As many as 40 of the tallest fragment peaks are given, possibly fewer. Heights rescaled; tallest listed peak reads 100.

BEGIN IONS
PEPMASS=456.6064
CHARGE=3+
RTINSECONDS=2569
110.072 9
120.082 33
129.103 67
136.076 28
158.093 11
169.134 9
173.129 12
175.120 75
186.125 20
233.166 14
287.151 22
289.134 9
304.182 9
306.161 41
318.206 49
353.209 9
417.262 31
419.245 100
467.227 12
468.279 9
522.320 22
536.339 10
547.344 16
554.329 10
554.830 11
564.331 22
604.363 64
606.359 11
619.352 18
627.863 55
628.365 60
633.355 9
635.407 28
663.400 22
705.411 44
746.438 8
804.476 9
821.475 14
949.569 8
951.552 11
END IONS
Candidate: IFRFVTGKLMR (confident, 99%)
Modified residues: none
Share of listed intensity explained: 74%
Protein's organism: Homo sapiens
Neutral mass: 1366.797 Da
Stretches of unproven order: none
Peaks accounted for:
m/z 175.120: y1
m/z 306.161: y2
m/z 419.245: y3
m/z 547.344: y4
m/z 604.363: y5
m/z 705.411: y6
m/z 353.209: y6(2+)
m/z 804.476: y7
m/z 951.552: y8
m/z 554.329: y9(2+)
m/z 627.863: y10(2+)
m/z 417.262: b3
m/z 564.331: b4
m/z 663.400: b5
m/z 821.475: b7
m/z 949.569: b8
m/z 158.093: y1-17
m/z 289.134: y2-17
m/z 619.352: y10-17(2+)
m/z 746.438: b6-18
m/z 233.166: a2
m/z 536.339: a4
m/z 635.407: a5
m/z 186.125: int(GK)
m/z 120.082: imm. F
m/z 554.830: y9(2+)+i
m/z 628.365: y10(2+)+i

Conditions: organism=Homo sapiens. Cleaved with trypsin. Tandem mass spectra were obtained by HCD.